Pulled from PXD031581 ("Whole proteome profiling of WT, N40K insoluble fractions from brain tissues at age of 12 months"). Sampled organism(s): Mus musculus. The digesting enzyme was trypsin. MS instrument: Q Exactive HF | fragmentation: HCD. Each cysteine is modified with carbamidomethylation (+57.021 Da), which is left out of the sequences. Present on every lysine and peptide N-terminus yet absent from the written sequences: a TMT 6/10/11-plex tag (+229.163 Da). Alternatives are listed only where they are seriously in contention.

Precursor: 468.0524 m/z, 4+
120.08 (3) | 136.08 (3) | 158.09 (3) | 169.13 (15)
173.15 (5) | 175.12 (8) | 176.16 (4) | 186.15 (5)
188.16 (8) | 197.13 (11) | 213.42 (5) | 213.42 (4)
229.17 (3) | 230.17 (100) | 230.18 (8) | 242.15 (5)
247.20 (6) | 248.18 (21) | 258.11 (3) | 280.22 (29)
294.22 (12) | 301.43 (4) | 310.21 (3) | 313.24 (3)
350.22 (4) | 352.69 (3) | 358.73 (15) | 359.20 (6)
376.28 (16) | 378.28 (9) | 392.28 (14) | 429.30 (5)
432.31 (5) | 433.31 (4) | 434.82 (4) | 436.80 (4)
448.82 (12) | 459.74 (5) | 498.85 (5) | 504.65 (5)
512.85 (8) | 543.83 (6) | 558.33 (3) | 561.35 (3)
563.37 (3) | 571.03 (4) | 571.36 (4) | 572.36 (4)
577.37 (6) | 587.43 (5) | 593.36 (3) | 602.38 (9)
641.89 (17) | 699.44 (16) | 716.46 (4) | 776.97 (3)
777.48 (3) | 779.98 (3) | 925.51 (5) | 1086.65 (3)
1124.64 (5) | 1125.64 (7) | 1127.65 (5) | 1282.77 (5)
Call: KPVLQEPSRK
Posterior probability: 0.99
Elemental formula: C76[13C]12H152N19[15N]3O21 | Precursor error: -0.6 ppm | Share of listed intensity explained: 49% | Bonds covered: 7 of 9 | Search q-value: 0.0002 | Precursor neutral mass: 1868.180 Da
Ion assignments: {"230.17": "intact tag", "641.89": "y9++", "376.28": "y1+", "699.44": "y4-NH3+", "358.73": "y4++", "392.28": "b3++", "448.82": "b4++", "294.22": "b1++", "602.38": "y3-NH3+", "512.85": "b5++", "577.37": "b6++", "543.83": "y7++", "1282.77": "y9+", "587.43": "b1+", "716.46": "y4+", "350.22": "y4-NH3++", "1086.65": "y7+", "310.21": "internal PVL", "593.36": "y8++"}